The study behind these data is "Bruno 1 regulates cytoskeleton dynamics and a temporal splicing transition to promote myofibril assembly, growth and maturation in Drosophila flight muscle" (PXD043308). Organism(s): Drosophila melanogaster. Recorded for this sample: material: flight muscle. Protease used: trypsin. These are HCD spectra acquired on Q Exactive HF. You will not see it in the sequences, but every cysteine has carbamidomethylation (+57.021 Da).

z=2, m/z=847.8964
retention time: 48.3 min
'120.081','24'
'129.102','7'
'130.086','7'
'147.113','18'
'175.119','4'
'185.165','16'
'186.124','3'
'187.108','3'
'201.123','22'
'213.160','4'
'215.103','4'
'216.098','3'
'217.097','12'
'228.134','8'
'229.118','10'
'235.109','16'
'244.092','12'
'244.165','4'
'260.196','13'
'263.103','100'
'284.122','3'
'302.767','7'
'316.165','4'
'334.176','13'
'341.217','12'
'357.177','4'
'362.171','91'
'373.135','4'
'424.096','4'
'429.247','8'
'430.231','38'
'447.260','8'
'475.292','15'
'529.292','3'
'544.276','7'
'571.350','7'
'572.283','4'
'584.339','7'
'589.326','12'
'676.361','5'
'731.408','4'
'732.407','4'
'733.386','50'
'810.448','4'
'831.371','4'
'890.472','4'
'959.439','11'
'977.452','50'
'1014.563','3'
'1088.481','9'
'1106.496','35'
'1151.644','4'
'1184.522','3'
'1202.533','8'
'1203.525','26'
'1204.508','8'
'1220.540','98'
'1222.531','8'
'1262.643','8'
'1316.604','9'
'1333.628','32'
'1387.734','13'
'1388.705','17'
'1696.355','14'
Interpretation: FDVINEEDGSNSQLK - 0.99
Modifications: none
Monoisotopic mass: 1693.7795 Da
Precursor mass error: -0.7 ppm
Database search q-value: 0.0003
Order not fixed by the main ion series: F1-D2, E7-D8, S12-Q13
Explained peaks: 120.081 = imm(F), 129.102 = y1-H2O, 130.086 = y1-NH3, 147.113 = y1, 185.165 = int(VI-CO), 187.108 = int(DV-CO), 213.160 = int(VI), 215.103 = int(DV), 216.098 = int(SQ), 228.134 = int(IN), 235.109 = a2, 244.092 = int(NE), 260.196 = y2, 263.103 = b2, 334.176 = a3, 357.177 = int(INE), 362.171 = b3, 373.135 = int(NEE), 475.292 = y4, 589.326 = y5, 676.361 = y6, 733.386 = y7, 959.439 = y9-H2O, 977.452 = y9, 1088.481 = y10-H2O, 1106.496 = y10, 1202.533 = y11-H2O, 1220.540 = y11, 1316.604 = y12-NH3, 1333.628 = y12